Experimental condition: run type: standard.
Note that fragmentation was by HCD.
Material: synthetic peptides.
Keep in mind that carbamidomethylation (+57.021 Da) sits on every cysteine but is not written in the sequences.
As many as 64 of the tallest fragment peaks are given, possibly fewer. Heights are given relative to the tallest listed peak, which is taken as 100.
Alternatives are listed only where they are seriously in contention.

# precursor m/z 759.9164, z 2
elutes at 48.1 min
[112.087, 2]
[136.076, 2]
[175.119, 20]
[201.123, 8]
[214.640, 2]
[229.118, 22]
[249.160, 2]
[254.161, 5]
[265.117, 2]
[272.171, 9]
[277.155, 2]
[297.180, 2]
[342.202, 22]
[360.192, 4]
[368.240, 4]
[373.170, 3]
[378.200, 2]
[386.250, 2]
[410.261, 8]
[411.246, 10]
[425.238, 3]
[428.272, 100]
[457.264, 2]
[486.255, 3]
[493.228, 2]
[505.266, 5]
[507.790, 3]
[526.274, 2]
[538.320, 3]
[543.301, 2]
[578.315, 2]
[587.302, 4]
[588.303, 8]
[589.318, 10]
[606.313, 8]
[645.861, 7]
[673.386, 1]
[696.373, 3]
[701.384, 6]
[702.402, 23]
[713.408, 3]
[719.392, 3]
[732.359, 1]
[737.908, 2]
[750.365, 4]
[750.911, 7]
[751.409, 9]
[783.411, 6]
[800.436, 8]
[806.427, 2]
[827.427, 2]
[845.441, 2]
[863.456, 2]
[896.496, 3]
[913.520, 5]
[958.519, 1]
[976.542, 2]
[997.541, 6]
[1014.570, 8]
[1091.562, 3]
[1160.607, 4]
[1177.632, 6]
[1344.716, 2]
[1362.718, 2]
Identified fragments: y1 +R (175.119), y3 +PR (428.272), y4 +D (543.301), y6 +GL (713.408), y7 +S (800.436), y8 +L (913.520), y8 2+ (457.264), y9 +T (1014.570), y9 2+ (507.790), y10 +Y (1177.632), y10 2+ (589.318), y11 2+ +L (645.861), y12 2+ +L (702.402), b2 +DL (229.118), b3 +L (342.202), b4 +Y (505.266), b5 +T (606.313), b6 +L (719.392), b7 +S (806.427), b8 +G (863.456), b9 +L (976.542), b10 +D (1091.562), b12 +PR (1344.716), y3-H2O (410.261), y3-NH3 (411.246), y4-NH3 (526.274), y6-NH3 (696.373), y7-NH3 (783.411), y8-NH3 (896.496), y9-NH3 (997.541), y10-NH3 (1160.607), b5-H2O (588.303), b6-H2O (701.384), b8-H2O (845.441), b9-H2O (958.519), a2 (201.123), a5 (578.315), prec-H2O 2+ (750.911), prec-NH3 2+ (751.409), LY-CO internal (249.160), PR internal (254.161), YT internal (265.117), LY internal (277.155), LYT-H2O internal (360.192), SGLD internal (373.170), LYT internal (378.200), immonium R-NH3 (112.087), immonium Y (136.076)
ID: DLLYTLSGLDPRR [0.99]
PTMs: none; Theoretical neutral mass: 1517.8202 Da; Backbone bonds with an ion: 11 of 12; Measured neutral mass: 1517.818 Da; Order not shown by the fragments: P11-R12